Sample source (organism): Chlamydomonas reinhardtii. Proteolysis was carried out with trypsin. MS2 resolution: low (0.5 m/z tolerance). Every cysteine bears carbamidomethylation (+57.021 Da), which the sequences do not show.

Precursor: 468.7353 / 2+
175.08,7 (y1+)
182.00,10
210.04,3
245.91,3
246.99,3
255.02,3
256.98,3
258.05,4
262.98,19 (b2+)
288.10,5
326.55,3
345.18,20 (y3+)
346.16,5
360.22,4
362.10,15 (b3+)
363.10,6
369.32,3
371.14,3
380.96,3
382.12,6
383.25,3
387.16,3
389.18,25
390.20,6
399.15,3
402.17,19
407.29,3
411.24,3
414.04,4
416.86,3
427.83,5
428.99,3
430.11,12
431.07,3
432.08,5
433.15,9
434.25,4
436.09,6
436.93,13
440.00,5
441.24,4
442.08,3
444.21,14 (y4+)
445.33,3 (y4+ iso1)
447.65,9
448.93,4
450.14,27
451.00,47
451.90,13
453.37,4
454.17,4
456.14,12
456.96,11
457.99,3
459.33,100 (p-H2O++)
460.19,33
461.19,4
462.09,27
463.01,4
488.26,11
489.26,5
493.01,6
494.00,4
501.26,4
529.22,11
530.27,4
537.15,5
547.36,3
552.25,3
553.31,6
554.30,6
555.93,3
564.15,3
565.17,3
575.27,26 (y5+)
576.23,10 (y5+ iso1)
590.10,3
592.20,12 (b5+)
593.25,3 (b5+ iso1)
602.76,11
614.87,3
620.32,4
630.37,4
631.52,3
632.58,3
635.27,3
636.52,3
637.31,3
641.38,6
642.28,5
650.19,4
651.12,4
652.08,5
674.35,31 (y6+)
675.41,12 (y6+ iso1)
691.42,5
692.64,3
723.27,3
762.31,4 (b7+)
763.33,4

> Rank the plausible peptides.
DM[Oxidation]VMVGIR
Posterior probability: 0.99